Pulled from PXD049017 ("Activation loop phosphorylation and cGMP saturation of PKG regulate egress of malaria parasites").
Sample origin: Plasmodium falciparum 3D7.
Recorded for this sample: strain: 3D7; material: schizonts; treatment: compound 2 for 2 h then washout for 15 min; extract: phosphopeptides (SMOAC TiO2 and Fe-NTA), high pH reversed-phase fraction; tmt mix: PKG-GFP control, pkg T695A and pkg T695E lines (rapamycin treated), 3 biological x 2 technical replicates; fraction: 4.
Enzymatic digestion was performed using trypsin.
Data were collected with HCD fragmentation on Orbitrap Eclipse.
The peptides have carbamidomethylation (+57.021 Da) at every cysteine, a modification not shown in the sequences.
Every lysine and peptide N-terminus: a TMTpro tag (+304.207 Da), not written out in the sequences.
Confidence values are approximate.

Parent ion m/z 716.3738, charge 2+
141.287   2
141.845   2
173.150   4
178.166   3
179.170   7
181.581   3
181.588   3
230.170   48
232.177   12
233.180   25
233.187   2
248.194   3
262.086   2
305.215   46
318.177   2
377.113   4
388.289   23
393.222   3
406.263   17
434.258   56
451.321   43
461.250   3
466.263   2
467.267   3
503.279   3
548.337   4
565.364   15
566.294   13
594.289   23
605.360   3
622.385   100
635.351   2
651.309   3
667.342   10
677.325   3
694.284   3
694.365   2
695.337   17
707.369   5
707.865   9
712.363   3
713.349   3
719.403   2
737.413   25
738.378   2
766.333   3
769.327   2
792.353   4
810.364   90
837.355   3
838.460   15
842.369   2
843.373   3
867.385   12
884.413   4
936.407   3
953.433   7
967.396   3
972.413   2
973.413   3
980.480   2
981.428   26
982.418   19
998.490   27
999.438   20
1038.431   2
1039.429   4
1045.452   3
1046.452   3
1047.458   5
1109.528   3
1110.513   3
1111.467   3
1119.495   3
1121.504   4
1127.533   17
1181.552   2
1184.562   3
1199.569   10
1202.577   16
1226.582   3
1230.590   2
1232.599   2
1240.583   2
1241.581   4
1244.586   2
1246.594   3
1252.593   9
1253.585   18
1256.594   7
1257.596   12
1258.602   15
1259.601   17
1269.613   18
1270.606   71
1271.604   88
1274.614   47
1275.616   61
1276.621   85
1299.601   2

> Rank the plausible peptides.
ECTDGNK [high, 99%]

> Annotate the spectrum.
622.385 = y(3) | 810.364 = b(4) | 434.258 = b(1) | 305.215 = intact tag | 451.321 = y(1) | 998.490 = y(6) | 981.428 = b(6) | 737.413 = y(4) | 594.289 = b(2) | 406.263 = a(1) | 695.337 = b(3) | 565.364 = y(2) | 838.460 = y(5) | 566.294 = a(2) | 867.385 = b(5) | 667.342 = a(3) | 707.865 = p-NH3++ | 953.433 = a(6) | 707.369 = p-H2O++ | 548.337 = y(2)-NH3 | 792.353 = b(4)-H2O | 377.113 = int. CTD | 605.360 = y(3)-NH3 | 677.325 = b(3)-H2O | 719.403 = y(4)-H2O | 980.480 = y(6)-H2O

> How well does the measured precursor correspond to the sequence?
theoretical_mz=716.3733; error=+0.7 ppm.

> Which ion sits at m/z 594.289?
The ion observed at m/z 594.289 is b(2). It represents the first 2 residues (EC), charge 1+.

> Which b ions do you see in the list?
b1, b2, b3, b4, b5 and b6.

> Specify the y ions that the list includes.
y1, y2, y3, y4, y5 and y6.